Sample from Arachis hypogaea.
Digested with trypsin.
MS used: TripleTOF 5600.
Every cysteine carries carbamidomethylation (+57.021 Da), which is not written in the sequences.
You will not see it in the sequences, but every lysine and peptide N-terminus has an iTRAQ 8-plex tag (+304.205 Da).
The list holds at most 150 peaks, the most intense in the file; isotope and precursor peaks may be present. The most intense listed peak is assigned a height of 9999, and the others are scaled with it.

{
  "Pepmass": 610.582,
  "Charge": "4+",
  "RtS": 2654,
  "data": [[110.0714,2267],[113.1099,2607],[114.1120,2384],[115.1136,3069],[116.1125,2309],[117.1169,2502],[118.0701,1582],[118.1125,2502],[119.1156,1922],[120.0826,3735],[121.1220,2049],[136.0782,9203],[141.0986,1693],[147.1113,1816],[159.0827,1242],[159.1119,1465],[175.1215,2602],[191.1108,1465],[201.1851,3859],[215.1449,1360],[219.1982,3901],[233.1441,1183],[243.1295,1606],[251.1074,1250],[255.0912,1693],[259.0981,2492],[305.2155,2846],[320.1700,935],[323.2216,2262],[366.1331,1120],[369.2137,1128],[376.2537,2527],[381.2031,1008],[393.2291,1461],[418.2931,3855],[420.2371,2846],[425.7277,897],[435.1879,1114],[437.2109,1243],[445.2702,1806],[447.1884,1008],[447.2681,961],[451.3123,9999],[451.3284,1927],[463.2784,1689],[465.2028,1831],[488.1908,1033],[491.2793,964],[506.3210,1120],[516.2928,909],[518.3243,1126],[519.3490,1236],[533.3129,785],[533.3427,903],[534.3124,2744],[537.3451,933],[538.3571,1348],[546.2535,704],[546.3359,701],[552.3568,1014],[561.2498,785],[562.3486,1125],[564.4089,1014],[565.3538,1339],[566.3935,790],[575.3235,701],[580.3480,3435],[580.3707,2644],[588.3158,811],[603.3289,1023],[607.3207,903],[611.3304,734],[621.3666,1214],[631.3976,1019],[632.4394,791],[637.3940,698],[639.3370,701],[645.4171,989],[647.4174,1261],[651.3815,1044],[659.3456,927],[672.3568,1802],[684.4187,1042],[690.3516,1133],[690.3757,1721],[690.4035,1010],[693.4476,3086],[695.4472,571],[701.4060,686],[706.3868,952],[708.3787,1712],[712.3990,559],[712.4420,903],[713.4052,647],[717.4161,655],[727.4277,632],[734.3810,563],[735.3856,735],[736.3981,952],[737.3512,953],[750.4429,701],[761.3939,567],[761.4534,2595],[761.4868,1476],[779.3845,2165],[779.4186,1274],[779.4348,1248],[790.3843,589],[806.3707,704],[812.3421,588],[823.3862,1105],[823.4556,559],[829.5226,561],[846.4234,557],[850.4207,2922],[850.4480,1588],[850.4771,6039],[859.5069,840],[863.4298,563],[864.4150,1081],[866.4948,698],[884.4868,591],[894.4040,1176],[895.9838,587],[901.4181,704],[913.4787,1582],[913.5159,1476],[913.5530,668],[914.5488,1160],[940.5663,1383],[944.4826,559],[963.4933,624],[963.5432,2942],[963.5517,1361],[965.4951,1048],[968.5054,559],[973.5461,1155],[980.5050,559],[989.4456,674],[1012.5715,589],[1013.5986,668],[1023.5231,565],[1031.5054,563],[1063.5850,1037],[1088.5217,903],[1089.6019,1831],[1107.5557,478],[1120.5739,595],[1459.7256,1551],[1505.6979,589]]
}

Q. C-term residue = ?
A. Lysine, written K.

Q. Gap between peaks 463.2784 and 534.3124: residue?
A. With a residue mass of 71.0371, alanine (A) matches the gap of 71.0340.

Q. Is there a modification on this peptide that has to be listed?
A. No reportable modification.

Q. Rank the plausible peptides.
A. ASASSAALVSDYVGYLEK [99%]

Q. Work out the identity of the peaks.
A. 113.1099 reporter ion; 114.1120 reporter ion; 115.1136 reporter ion; 116.1125 reporter ion; 117.1169 reporter ion; 118.1125 reporter ion; 119.1156 reporter ion; 121.1220 reporter ion; 136.0782 imm(Y); 376.2537 b1; 420.2371 y4-NH3^2; 435.1879 int DYVG; 445.2702 b2-H2O; 451.3123 y1; 463.2784 b2; 506.3210 a3; 534.3124 b3; 562.3486 y2-H2O; 580.3707 y2; 603.3289 b4-H2O; 690.3757 b5-H2O; 693.4476 y3; 708.3787 b5; 761.3939 b6-H2O; 779.4186 b6; 850.4480 b7; 913.5159 y5; 944.4826 y15-H2O^2; 963.5432 b8; 980.5050 y16-NH3^2; 1023.5231 y17-H2O^2; 1459.7256 y10-NH3

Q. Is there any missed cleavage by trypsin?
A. Missed sites: 0.

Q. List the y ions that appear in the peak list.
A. y1, y2, y3 and y5.

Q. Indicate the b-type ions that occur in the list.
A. b1, b2, b3, b5, b6, b7 and b8.

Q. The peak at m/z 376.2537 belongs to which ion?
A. m/z 376.2537 is b1: the first residue (A), charge 1+.